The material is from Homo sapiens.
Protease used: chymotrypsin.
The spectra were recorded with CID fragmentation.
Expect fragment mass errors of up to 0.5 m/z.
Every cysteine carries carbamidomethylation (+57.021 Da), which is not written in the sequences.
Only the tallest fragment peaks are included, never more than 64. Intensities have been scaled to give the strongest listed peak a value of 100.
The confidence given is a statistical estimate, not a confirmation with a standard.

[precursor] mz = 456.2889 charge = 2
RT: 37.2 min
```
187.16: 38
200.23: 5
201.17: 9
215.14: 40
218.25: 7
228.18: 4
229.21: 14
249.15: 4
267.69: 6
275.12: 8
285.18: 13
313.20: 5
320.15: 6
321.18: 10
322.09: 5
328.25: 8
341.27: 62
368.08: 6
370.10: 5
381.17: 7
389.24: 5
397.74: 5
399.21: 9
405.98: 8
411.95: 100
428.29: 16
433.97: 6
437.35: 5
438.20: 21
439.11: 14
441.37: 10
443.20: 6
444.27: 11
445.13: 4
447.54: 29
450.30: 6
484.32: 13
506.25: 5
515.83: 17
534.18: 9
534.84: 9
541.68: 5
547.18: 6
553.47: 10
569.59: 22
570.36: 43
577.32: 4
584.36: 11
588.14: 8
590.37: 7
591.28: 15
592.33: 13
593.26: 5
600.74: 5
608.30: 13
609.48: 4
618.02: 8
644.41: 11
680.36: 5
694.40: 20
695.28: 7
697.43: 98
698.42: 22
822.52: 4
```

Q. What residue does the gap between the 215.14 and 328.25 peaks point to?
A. It works out to 113.11, which fits leucine or isoleucine (L/I) (residue mass 113.08).

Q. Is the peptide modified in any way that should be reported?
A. Modifications to report: none.

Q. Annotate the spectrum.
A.
mz,ion
218.25,y2 +QA
428.29,y4 +PI
584.36,y5 +R
697.43,y6 +L
215.14,b2 +TL
328.25,b3 +L
484.32,b4 +R
694.40,b6 +PI
822.52,b7 +Q
411.95,b7²⁺
201.17,y2-NH3
313.20,y3-H2O
680.36,y6-NH3
187.16,a2
447.54,parent-H2O²⁺
695.28,b6+i
698.42,y6+i

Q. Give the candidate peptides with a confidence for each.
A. {"TLLRPIQA": "secure"}

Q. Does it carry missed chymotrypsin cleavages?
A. 2 found, after L2 and L3.

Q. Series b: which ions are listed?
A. b2, b3, b4, b6 and b7.

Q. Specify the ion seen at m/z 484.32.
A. m/z 484.32 represents b4, namely the first 4 residues (TLLR), charge 1+.